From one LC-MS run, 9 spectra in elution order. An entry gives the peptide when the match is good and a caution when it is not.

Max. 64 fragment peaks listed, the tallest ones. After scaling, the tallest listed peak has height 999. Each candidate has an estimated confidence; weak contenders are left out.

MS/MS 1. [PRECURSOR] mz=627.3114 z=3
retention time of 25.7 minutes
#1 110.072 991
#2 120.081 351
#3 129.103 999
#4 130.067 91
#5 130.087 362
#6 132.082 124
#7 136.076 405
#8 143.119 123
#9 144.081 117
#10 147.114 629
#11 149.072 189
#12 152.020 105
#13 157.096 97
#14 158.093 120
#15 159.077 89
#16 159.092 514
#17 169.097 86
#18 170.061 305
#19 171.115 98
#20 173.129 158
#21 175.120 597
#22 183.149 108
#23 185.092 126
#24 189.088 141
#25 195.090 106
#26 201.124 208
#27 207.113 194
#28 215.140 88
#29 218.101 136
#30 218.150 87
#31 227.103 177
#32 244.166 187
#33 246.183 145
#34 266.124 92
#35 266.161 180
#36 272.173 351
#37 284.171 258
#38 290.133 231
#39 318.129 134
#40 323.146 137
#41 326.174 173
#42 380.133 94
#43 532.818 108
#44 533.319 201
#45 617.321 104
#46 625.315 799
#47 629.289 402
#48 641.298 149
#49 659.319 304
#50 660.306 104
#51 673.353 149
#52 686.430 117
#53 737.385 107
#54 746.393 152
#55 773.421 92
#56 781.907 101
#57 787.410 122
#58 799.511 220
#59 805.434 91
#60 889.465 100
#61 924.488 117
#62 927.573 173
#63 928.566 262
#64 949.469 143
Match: WMAPEVIEHKPYDHK
Match probability: 90%
Not ruled out: none
Annotated peaks:
110.072	imm. H
129.103	y1-H2O
130.087	y1-NH3
136.076	imm. Y
147.114	y1
159.092	imm. W
266.161	y2-H2O
284.171	y2
290.133	a2
318.129	b2
326.174	int. PEV
659.319	y5
737.385	y12-H2O++
746.393	y12++
781.907	y13++
787.410	y6

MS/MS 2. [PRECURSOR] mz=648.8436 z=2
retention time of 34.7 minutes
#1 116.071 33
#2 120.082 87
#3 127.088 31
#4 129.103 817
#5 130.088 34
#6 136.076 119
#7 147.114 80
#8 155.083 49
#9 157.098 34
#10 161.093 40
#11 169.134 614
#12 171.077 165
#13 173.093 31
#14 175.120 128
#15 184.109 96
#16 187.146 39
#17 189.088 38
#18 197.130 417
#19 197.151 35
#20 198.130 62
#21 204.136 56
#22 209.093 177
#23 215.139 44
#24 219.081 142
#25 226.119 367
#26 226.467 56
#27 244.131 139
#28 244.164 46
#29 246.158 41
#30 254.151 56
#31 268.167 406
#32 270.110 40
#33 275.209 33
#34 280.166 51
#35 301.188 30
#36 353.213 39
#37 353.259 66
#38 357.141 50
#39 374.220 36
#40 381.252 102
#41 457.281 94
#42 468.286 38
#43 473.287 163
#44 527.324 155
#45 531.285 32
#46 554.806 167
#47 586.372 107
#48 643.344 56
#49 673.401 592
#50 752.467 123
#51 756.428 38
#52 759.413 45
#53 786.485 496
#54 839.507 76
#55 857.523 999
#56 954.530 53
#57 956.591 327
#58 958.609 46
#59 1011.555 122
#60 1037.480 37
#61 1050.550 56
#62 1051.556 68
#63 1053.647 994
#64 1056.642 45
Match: STPGDSPLQLGPK
Match probability: 90%
Not ruled out: none
Annotated peaks:
129.103	y1-H2O
130.088	y1-NH3
147.114	y1
161.093	a2
171.077	b2-H2O
189.088	b2
244.164	y2
301.188	y3
554.806	y11++
752.467	y7
839.507	y8
954.530	y9
1011.555	y10
Apparently also in the isolation window: DKPVALSIVQAR, 2+, precursor 648.88. Ions: y1 175.120, b2 244.131, y2 246.158, y4 473.287, y5 586.372, y6 673.401, y7 786.485, y8 857.523, y9 956.591, y10 1053.647

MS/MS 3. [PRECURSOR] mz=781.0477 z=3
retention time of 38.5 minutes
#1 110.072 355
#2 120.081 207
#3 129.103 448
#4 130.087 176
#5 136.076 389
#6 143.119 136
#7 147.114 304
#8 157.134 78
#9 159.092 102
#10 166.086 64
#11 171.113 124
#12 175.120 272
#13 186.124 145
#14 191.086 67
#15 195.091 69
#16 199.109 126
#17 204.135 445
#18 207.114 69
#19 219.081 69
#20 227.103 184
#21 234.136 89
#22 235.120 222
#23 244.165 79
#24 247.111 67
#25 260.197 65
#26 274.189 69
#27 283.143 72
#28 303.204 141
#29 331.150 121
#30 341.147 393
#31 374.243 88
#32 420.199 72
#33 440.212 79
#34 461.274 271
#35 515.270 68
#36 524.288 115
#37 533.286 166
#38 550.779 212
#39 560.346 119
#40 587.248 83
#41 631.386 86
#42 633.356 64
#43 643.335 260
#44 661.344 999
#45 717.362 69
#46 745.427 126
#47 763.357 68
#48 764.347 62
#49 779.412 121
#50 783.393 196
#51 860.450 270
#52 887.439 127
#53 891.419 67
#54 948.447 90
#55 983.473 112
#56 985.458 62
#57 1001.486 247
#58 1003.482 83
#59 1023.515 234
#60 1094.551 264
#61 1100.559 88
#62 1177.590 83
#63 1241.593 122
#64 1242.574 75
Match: HPNALQPENVM(+15.99)AYDNAVSAVGK
Match probability: 99%
Not ruled out: none
Annotated peaks:
110.072	imm. H
129.103	y1-H2O
130.087	y1-NH3
136.076	imm. Y
143.119	int. AV-CO
147.114	y1
171.113	int. AV
186.124	y2-H2O
191.086	int. M(+15.99)A-CO
199.109	int. PE-CO
204.135	y2
219.081	int. M(+15.99)A
227.103	int. PE
235.120	b2
247.111	int. VM(+15.99)
283.143	int. PNA
303.204	y3
331.150	b3-H2O
341.147	int. PEN
374.243	y4
420.199	b4
461.274	y5
515.270	b5-H2O
524.288	int. PNALQ
533.286	b5
550.779	b10++
560.346	y6
631.386	y7
643.335	b6-H2O
661.344	b6
745.427	y8
860.450	y9
887.439	b8
983.473	b9-H2O
1001.486	b9
1023.515	y10
1094.551	y11
1100.559	b10
1177.590	y12-CH4SO
1241.593	y12

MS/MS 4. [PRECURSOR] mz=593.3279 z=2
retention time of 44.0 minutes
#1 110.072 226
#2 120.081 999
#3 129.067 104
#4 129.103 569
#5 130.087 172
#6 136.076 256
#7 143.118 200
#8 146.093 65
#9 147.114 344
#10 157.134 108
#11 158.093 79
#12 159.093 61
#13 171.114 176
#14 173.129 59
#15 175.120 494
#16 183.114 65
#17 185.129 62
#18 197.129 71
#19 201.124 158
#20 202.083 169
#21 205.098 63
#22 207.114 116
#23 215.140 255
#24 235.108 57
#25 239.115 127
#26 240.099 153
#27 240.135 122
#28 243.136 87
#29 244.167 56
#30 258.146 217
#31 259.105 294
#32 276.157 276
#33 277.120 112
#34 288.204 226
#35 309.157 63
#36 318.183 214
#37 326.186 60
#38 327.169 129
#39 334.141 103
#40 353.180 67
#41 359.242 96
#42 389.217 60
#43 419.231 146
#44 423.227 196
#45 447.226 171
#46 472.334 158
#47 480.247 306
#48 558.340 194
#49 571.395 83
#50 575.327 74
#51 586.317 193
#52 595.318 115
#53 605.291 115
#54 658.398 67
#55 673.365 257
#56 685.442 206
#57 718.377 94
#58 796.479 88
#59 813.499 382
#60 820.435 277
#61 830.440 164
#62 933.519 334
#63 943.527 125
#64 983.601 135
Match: EILGDSVSPLR
Match probability: 90%
Not ruled out: none
Annotated peaks:
158.093	y1-NH3
175.120	y1
215.140	a2
243.136	b2
288.204	y2
658.398	y6
830.440	y8
943.527	y9
Apparently also in the isolation window: SNGIQNVLALR, 2+, precursor 592.84. Ions: b2 202.083, b3 259.105, y3 359.242, y5 571.395, y6 685.442, y7 813.499, y9 983.601

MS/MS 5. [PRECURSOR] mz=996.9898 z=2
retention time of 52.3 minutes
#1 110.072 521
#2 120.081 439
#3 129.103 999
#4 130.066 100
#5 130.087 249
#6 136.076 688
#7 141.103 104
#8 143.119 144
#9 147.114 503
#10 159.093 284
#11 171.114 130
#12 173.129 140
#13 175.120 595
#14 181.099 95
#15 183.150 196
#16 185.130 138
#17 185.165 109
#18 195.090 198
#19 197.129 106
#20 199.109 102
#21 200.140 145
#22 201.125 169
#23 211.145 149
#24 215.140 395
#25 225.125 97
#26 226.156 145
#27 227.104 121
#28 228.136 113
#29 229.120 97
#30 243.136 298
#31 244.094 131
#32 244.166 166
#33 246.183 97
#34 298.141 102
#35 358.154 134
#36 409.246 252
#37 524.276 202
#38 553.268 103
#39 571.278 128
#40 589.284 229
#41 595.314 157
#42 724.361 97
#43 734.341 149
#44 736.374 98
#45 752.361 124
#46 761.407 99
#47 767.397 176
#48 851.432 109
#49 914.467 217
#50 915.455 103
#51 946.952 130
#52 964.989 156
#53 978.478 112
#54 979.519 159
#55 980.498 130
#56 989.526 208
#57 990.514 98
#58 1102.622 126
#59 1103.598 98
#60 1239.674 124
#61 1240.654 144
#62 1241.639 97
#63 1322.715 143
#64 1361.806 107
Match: ENYTVM(+15.99)HLDLASLESVR
Match probability: 90%
Not ruled out: none
Annotated peaks:
110.072	imm. H
136.076	imm. Y
175.120	y1
244.094	b2
752.361	b13++
761.407	y7
964.989	parent-CH4SO++
989.526	y9
1102.622	y10
1239.674	y11
1322.715	y12-CH4SO

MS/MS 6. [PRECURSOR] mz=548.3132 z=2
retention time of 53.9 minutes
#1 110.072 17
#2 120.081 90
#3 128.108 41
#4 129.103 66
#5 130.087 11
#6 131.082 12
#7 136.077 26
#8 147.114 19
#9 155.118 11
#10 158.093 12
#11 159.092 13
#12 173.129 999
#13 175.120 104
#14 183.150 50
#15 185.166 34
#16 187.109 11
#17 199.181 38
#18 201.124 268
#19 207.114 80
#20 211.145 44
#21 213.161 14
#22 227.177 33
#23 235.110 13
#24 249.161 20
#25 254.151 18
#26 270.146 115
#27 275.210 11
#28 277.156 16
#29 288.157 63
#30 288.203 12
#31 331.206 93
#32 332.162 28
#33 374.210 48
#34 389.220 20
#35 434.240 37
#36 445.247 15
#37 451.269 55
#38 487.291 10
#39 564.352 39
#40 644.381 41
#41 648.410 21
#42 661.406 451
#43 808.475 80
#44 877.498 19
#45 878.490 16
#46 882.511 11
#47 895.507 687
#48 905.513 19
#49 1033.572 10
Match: TVSFPIYLR
Match probability: 99%
Not ruled out: none
Annotated peaks:
120.081	imm. F
136.077	imm. Y
158.093	y1-NH3
173.129	a2
175.120	y1
183.150	int. PI-CO
187.109	int. VS
201.124	b2
207.114	int. SF-CO
211.145	int. PI
235.110	int. SF
249.161	int. IY-CO
270.146	b3-H2O
277.156	int. IY
288.157	b3
288.203	y2
331.206	y5++
332.162	int. SFP
374.210	int. PIY
434.240	y3-NH3
445.247	int. SFPI
451.269	y3
487.291	int. PIYL
564.352	y4
644.381	y5-NH3
661.406	y5
808.475	y6
877.498	y7-H2O
895.507	y7

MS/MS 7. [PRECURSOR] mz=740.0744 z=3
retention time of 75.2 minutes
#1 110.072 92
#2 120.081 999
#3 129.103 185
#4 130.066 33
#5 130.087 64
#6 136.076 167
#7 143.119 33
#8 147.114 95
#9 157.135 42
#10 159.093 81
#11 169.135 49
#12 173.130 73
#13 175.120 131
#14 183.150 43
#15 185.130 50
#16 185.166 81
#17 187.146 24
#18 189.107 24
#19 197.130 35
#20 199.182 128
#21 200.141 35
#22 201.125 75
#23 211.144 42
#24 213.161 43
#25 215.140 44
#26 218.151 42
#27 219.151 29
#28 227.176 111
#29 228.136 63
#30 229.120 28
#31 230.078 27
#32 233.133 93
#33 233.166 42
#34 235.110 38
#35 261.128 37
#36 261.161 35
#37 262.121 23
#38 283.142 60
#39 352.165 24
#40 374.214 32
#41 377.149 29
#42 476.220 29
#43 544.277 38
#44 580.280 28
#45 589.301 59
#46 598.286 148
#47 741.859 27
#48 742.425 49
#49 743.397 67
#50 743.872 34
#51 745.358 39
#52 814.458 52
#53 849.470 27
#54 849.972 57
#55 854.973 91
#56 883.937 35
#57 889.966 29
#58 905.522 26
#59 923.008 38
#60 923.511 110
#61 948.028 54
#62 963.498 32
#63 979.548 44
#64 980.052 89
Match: M(+15.99)ILFATGIENIRDVIPFPR
Match probability: 50%
Not ruled out: M(+15.99)ILFATGLENIRDVIPFPR, probability 10%
The I/L forms fit the peaks equally well.
Annotated peaks (first sequence):
120.081	imm. F
175.120	y1
197.130	b2-CH4SO
233.133	a2
261.128	b2
374.214	b3
849.470	y15++
923.008	y16++
979.548	y17++
980.052	y17++ iso1

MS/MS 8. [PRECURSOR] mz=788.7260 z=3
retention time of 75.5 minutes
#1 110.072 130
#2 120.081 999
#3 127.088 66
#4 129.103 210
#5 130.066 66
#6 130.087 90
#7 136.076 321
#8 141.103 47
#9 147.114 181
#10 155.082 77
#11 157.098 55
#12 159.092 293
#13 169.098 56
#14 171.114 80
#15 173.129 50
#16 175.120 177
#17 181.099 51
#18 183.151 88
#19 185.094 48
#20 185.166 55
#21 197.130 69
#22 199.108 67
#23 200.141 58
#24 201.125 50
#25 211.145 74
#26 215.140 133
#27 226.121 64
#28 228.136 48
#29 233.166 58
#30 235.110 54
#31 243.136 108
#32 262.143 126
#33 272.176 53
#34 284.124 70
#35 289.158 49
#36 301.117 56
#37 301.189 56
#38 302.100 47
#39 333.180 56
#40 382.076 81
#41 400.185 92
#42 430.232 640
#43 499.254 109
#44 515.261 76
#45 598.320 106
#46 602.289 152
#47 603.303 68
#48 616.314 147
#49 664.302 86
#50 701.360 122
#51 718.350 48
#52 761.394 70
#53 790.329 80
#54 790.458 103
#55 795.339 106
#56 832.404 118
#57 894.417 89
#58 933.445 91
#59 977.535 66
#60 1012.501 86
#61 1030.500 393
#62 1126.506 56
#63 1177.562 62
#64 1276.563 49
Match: VGIFDADVYGPSLPTMVSPENR
Match probability: 99%
Not ruled out: none
Annotated peaks:
120.081	imm. F
129.103	a2
136.076	imm. Y
157.098	b2
175.120	y1
289.158	y2
302.100	int. DAD
515.261	y4
602.289	y5
603.303	b6
701.360	y6
718.350	b7
832.404	y7
933.445	y8
1012.501	y9-H2O
1030.500	y9
Apparently also in the isolation window: VGDQVVYTSSFFGDELWPADK, 3+, precursor 787.38. Ions: y1 147.114, y2 262.143, y3 333.180, b4 400.185, y4 430.232, b5 499.254, b6 598.320, y5 616.314, y10 1177.562

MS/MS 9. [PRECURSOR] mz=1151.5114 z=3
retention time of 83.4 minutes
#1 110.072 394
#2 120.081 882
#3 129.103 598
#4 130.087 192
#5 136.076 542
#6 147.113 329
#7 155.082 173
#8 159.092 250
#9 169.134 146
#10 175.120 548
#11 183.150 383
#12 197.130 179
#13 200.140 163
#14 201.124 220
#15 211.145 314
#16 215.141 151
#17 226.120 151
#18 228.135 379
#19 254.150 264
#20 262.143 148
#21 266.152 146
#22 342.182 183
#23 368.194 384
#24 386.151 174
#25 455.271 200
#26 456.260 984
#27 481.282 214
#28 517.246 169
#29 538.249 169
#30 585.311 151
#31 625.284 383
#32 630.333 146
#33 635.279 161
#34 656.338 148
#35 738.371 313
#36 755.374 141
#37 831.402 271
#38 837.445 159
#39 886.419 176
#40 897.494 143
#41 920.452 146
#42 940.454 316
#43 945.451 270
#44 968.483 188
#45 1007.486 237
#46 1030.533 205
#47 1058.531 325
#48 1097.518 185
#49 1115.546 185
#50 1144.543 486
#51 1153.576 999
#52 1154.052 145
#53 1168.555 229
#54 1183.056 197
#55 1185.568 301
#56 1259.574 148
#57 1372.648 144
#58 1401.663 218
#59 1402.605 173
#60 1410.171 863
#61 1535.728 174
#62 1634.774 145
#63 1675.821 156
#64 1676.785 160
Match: SDFREPVNIGSDEMVSMNEM(+15.99)AEMVLSFEDK
Match probability: 35%
Not ruled out: SDFREPVNIGSDEMVSM(+15.99)NEMAEMVLSFEDK, probability 25%; SDFREPVNIGSDEM(+15.99)VSMNEMAEMVLSFEDK, probability 25%
Too few site-determining ions to place the modification firmly.
Annotated peaks (first sequence):
120.081	imm. F
129.103	y1-H2O
130.087	y1-NH3
147.113	y1
262.143	y2
481.282	int. PVNIG
538.249	y4
625.284	y5
635.279	b5
738.371	y6
831.402	b7
837.445	y7
945.451	b8
968.483	y8
1030.533	a9
1058.531	b9
1097.518	y9
1115.546	b10
1168.555	y10
1185.568	b11-NH3
1676.785	b15

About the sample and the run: The sample was digested using trypsin. Acquired with HCD fragmentation.